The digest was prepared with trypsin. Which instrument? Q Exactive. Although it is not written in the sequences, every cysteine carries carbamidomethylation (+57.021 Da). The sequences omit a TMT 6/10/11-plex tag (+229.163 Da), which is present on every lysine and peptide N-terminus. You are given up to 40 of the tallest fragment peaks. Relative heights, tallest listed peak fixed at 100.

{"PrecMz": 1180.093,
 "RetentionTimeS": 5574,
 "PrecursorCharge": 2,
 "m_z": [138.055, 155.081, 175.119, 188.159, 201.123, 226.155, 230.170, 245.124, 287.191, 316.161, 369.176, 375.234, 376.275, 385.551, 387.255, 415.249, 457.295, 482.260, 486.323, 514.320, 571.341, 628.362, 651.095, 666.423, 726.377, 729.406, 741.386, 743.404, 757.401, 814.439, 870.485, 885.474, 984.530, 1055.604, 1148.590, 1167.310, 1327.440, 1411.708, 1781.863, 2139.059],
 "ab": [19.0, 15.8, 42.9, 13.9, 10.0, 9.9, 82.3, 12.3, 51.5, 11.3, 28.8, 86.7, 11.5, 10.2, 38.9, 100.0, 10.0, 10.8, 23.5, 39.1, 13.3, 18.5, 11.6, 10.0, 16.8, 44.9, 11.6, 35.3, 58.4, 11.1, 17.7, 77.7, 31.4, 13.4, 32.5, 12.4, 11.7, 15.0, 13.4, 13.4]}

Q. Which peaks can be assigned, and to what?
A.
175.119: y1 +R
375.234: y3 +LS
743.404: y7
814.439: y8 +A
885.474: y9 +A
287.191: b1 +G
415.249: b2 +Q
514.320: b3 +V
571.341: b4 +G
628.362: b5 +G
757.401: b6 +E
870.485: b7 +I
984.530: b8 +N
245.124: y2-NH3
726.377: y7-NH3
1781.863: y18-CH4SO
387.255: a2
486.323: a3
729.406: a6
155.081: int. PG
201.123: int. LS
369.176: int. PGVD
482.260: int. PGVDL
230.170: cleaved tag

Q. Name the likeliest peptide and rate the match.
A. GQVGGEINVEM(+15.99)DAAPGVDLSR (confidence 0.99)

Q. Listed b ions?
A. b1, b2, b3, b4, b5, b6, b7 and b8.

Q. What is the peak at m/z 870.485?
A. m/z 870.485 is labelled b7, which refers to the first 7 residues (GQVGGEI), charge 1+.

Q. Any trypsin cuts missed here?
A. No missed cleavages.

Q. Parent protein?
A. Keratin, type I cytoskeletal 17 (KRT17, Q04695), residues 231 to 251.